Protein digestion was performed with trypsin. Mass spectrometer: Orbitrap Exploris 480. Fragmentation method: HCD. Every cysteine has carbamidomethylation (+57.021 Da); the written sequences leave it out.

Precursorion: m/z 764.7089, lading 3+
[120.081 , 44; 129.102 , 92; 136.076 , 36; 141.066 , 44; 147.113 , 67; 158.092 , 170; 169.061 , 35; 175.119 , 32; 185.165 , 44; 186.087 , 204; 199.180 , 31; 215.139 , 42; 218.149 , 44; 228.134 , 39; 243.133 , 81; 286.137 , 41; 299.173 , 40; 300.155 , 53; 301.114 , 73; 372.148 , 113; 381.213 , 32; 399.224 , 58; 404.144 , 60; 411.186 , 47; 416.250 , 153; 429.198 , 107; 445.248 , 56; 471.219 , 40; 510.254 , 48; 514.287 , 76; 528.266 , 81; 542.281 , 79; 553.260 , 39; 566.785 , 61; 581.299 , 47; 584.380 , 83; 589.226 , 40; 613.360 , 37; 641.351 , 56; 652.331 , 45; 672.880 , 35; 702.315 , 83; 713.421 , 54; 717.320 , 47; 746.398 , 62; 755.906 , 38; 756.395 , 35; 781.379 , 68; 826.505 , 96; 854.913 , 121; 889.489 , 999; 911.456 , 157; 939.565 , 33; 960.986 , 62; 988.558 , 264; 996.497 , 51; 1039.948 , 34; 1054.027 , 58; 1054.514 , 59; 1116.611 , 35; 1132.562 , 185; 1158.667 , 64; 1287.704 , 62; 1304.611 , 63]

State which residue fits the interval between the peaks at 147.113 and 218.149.
The match is alanine (A): gap 71.036, residue mass 71.037.

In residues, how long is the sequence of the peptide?
22 amino acid residues.

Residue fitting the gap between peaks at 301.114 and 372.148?
The separation is 71.034, consistent with alanine (A) at residue mass 71.037.

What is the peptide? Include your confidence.
NADAVLFSAVGDPKFDNDPTAK
Confidence in the match: firm, 99%

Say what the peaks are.
147.113 -> y1, 218.149 -> y2, 416.250 -> y4, 1132.562 -> y10, 566.785 -> y10^2+, 1304.611 -> y12, 781.379 -> y15^2+, 854.913 -> y16^2+, 911.456 -> y17^2+, 960.986 -> y18^2+, 996.497 -> y19^2+, 1054.027 -> y20^2+, 186.087 -> b2, 301.114 -> b3, 372.148 -> b4, 471.219 -> b5, 129.102 -> y1-H2O, 399.224 -> y4-NH3, 169.061 -> b2-NH3, 158.092 -> a2, 228.134 -> AVG internal, 286.137 -> DAV internal, 717.320 -> PKFDND internal, 120.081 -> immonium F

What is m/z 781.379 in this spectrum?
The ion observed at m/z 781.379 is y15^2+. It represents the last 15 residues (SAVGDPKFDNDPTAK), charge 2+.

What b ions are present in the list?
b2, b3, b4 and b5.

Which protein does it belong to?
3-isopropylmalate dehydrogenase (leuB, Q8A6M0, Bacteroides thetaiotaomicron), residues 65 to 86; it is shared, with other genes numbering 2.

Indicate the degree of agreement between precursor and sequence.
The mass error is -0.9 ppm, as the calculated m/z is 764.7096.